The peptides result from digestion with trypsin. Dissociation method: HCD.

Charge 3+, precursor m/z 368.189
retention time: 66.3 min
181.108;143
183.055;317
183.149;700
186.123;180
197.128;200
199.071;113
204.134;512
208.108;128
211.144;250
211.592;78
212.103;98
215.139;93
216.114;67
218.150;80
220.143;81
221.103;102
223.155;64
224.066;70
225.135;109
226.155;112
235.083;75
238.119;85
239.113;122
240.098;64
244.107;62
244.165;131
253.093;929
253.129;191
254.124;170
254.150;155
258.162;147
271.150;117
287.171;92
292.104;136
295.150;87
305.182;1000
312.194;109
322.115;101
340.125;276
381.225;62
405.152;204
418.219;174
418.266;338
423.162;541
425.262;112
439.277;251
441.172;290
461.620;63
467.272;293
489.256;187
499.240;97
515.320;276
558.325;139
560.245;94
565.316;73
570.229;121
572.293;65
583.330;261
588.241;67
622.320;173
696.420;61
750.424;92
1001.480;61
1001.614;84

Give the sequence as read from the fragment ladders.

With m/z 368.189 and charge 3+, the precursor has a neutral mass of 1101.545 Da.

Start at 19.018 (water plus a proton) and follow the y series from the C-terminus:
y2 204.134: +185.116 = a gap that could be G + K
y3 305.182: +101.048 = T
y4 418.266: +113.084 = L/I
y5 515.320: +97.054 = P
MH+ - last y ion: 587.23 = residues left unassigned

b series read N-terminus first; origin at a proton (1.007):
b2 253.093: +252.086 = a gap that could be D + H
b3 340.125: +87.032 = S
b4 441.172: +101.047 = T
b5 588.241: +147.069 = F

These steps get as far as (252.086 Da)STFPLT(185.116 Da), leaving the gaps open. Each L may be isoleucine.

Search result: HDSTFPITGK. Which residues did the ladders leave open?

252.086 Da is HD, whose residues add up to 252.086.
185.116 Da is GK, whose residues add up to 185.116.
Total: 1101.545 Da calculated, 1101.545 Da from the precursor.

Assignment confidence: 0.99
Peak assignments: int PI-CO (183.149), y2-H2O (186.123), int IT-H2O (197.128), y2 (204.134), int PI (211.144), int IT (215.139), b2-H2O (235.083), b2 (253.093), y5++ (258.162), y3-H2O (287.171), y3 (305.182), int PIT (312.194), b3-H2O (322.115), b3 (340.125), y4 (418.266), b4-H2O (423.162), b4 (441.172), y5 (515.320), a5 (560.245), b5-H2O (570.229), b5 (588.241)